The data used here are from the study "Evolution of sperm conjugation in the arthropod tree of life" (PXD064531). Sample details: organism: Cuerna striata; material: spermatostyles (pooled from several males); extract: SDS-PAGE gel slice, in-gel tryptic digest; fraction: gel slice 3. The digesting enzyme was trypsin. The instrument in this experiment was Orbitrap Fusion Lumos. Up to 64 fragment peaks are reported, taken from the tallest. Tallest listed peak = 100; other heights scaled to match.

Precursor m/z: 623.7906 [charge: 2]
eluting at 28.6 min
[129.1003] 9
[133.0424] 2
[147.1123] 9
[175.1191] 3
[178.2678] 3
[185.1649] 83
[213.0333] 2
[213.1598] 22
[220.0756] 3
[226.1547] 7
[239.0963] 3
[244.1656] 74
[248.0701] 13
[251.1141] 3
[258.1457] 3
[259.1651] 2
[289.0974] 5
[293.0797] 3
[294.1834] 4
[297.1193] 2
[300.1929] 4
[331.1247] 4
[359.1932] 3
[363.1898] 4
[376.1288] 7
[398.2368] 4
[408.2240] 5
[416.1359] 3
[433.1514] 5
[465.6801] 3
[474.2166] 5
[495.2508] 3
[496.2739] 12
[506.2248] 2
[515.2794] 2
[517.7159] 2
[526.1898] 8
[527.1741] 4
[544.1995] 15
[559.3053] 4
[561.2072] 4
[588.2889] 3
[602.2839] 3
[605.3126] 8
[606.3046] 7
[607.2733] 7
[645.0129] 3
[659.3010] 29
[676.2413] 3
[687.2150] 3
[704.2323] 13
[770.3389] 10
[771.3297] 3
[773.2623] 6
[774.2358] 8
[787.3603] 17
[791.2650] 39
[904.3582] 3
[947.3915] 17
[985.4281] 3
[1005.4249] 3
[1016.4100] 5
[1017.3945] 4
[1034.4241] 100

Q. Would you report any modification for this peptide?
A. Yes. To report: carbamidomethylation on C4.

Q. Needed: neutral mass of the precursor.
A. Subtract 1.00728 from the m/z and multiply the result by 2: 1245.567 Da.

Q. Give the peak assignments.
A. y1 147.1123, y2 244.1656, y3 359.1932, y4 474.2166, y5 602.2839, y6 659.3010, y7 787.3603, y8 947.3915, y9 1034.4241, y9^2 517.7159, b2 213.1598, b3 300.1929, y2-H2O 226.1547, y7-NH3 770.3389, y9-H2O 1016.4100, y9-NH3 1017.3945, a2 185.1649, int(SC[Carbamidomethyl]-CO) 220.0756, int(SC[Carbamidomethyl]) 248.0701, int(C[Carbamidomethyl]Q) 289.0974, int(SC[Carbamidomethyl]Q) 376.1288, int(SC[Carbamidomethyl]QG) 433.1514, imm C(cam) 133.0424

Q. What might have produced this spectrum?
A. VISC[Carbamidomethyl]QGQDDPK
Posterior probability: 0.99

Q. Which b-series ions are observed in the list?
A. b2 and b3.

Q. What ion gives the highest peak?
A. The peak at m/z 1034.4241 is y9: the last 9 residues (SCQGQDDPK), charge 1+.